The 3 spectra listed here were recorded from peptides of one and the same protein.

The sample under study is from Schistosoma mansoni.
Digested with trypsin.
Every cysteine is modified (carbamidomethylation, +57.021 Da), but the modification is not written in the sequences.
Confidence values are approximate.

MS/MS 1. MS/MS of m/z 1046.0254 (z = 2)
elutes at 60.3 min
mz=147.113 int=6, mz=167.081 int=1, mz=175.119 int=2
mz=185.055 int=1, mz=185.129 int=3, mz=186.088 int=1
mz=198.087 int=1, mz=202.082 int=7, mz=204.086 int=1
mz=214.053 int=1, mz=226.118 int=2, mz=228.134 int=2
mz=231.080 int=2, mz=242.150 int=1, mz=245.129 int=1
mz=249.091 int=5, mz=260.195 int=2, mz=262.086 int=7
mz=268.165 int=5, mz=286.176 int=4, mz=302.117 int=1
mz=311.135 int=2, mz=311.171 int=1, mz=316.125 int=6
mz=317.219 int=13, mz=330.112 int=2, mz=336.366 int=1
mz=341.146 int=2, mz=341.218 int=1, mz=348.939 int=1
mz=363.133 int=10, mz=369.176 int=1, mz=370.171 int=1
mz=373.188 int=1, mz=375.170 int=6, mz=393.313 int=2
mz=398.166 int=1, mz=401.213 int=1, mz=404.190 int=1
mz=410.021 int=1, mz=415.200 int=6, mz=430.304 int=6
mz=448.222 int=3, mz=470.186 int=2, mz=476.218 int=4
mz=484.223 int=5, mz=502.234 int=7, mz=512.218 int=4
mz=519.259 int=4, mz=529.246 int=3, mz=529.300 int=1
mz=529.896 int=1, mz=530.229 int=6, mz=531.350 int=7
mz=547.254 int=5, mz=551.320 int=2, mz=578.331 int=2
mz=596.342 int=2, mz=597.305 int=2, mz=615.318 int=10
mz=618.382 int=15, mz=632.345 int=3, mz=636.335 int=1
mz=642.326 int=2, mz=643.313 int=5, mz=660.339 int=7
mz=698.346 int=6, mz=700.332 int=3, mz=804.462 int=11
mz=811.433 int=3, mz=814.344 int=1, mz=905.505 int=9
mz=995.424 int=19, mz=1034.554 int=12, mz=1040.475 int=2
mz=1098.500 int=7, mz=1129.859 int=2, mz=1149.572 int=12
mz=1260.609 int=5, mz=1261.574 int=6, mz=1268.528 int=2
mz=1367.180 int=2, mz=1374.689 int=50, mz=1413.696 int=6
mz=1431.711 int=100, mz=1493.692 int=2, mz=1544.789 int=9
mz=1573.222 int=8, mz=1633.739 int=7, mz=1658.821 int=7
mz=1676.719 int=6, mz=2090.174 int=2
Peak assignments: 147.113 (y1 +K); 260.195 (y2 +L); 317.219 (y3 +G); 430.304 (y4 +L); 531.350 (y5 +T); 618.382 (y6 +S); 804.462 (y7 +W); 905.505 (y8 +T); 1034.554 (y9 +E); 1149.572 (y10 +D); 1374.689 (y12 +PQ); 1431.711 (y13 +G); 1544.789 (y14 +L); 185.129 (b2 +LA); 286.176 (b3 +T); 547.254 (b5 +M(ox)N); 660.339 (b6 +L); 1260.609 (y11-NH3); 1413.696 (y13-H2O); 268.165 (b3-H2O); 415.200 (b4-H2O); 529.246 (b5-H2O); 530.229 (b5-NH3); 596.342 (b6-CH4SO); 642.326 (b6-H2O); 643.313 (b6-NH3); 700.332 (b7-NH3); 1040.475 (b10-NH3); 519.259 (a5); 632.345 (a6); 226.118 (internal PQ); 228.134 (internal NL); 231.080 (internal TM(ox)-H2O); 249.091 (internal TM(ox)); 262.086 (internal M(ox)N); 341.146 (internal PQD); 363.133 (internal TM(ox)N); 375.170 (internal M(ox)NL); 398.166 (internal GPQD); 470.186 (internal PQDE); 476.218 (internal TM(ox)NL)
Top candidate: LATM(ox)NLGPQDETWSTLGLK (99%)
Likely interfering peptide: EDLTPFQYGDDIPEAPER (2+, m/z 1046.47): 175.119 (y1); 401.213 (y3); 698.346 (y6); 811.433 (y7); 1098.500 (y10); 1261.574 (y11)

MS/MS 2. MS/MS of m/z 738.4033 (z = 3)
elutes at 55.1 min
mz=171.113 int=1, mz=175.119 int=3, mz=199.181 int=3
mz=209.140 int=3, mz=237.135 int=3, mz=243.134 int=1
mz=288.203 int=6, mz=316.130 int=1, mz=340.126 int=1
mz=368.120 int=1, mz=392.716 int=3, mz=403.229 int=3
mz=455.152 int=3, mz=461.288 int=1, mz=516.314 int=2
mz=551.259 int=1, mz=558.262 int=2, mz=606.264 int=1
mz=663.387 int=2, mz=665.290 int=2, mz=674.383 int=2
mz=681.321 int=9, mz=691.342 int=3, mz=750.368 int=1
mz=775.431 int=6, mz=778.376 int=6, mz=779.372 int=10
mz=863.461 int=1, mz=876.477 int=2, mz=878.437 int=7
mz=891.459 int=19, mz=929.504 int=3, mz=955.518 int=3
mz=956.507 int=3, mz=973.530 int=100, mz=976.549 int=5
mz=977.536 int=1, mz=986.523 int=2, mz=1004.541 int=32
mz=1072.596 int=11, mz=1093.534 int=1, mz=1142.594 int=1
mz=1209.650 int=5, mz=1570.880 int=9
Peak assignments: 175.119 (y1 +R); 288.203 (y2 +L); 674.383 (y6); 775.431 (y7 +T); 876.477 (y8 +T); 973.530 (y9 +P); 1072.596 (y10 +V); 1209.650 (y11 +H); 681.321 (b6); 778.376 (b7 +P); 891.459 (b8 +L); 1004.541 (b9 +I); 955.518 (y9-H2O); 956.507 (y9-NH3); 986.523 (b9-H2O); 199.181 (a2); 863.461 (a8); 976.549 (a9); 209.140 (internal HV-CO); 237.135 (internal HV); 243.134 (internal IE); 340.126 (internal SHD); 368.120 (internal HDD); 455.152 (internal SHDD); 461.288 (internal PLIH)
Top candidate: LLSHDDPLIHVPTTGSIELR (99%)

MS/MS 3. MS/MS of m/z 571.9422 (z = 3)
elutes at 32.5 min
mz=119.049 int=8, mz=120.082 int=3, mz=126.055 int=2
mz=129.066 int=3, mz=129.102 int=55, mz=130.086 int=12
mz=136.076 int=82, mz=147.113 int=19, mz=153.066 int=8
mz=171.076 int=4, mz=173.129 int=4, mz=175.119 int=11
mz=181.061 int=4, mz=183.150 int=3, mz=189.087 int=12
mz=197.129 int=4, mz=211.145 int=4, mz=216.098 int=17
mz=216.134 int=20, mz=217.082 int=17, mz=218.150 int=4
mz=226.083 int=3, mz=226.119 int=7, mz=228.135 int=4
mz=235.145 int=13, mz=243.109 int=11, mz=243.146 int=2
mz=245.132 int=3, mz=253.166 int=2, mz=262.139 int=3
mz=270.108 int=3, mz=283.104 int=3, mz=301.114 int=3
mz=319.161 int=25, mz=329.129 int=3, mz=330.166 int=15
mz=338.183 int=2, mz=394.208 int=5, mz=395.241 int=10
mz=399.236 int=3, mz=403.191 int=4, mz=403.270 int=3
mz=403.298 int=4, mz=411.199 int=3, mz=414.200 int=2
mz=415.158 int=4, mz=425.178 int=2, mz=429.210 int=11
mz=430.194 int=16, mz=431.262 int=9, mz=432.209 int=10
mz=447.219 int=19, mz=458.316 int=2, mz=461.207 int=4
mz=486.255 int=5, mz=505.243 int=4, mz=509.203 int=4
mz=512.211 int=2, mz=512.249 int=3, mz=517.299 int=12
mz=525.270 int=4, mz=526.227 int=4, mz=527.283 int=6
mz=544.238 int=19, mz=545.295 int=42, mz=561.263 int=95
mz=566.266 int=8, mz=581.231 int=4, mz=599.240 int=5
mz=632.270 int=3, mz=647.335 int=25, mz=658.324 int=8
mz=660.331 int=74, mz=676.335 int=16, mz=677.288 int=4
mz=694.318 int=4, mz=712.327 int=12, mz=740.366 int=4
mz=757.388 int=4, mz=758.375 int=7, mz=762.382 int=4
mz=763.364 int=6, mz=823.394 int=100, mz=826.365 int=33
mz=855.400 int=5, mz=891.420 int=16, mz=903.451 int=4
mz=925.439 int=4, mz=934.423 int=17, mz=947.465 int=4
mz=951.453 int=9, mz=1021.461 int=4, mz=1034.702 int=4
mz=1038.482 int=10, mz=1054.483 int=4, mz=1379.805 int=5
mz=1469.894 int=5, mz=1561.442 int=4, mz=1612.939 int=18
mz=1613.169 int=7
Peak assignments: 147.113 (y1 +K); 262.139 (y2 +D); 319.161 (y3 +G); 447.219 (y4 +Q); 561.263 (y5 +N); 660.331 (y6 +V); 823.394 (y7 +Y); 951.453 (y8 +Q); 1038.482 (y9 +S); 216.134 (b2 +SK); 432.209 (b4 +SE); 545.295 (b5 +I); 676.335 (b6 +M); 763.364 (b7 +S); 891.420 (b8 +Q); 1054.483 (b9 +Y); 129.102 (y1-H2O); 130.086 (y1-NH3); 429.210 (y4-H2O); 430.194 (y4-NH3); 544.238 (y5-NH3); 403.191 (y7-H2O++); 934.423 (y8-NH3); 1021.461 (y9-NH3); 414.200 (b4-H2O); 527.283 (b5-H2O); 658.324 (b6-H2O); 517.299 (a5); 566.266 (precursor-NH3+++); 189.087 (internal SE-CO); 216.098 (internal SQ); 217.082 (internal SE); 243.109 (internal NQ); 245.132 (internal IM); 301.114 (internal QGD); 330.166 (internal SEI); 415.158 (internal NQGD); 461.207 (internal SEIM); 505.243 (internal QYVN); 136.076 (imm(Y))
Top candidate: SKSEIMSQYVNQGDK (99%)

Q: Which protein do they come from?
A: TGc domain-containing protein (A0A5K4F232).

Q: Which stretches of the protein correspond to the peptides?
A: LATMNLGPQDETWSTLGLK (690-708), LLSHDDPLIHVPTTGSIELR (709-728), SKSEIMSQYVNQGDK (732-746).

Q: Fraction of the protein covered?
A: Residues covered: 54; residues in the protein: 917; coverage: 6%.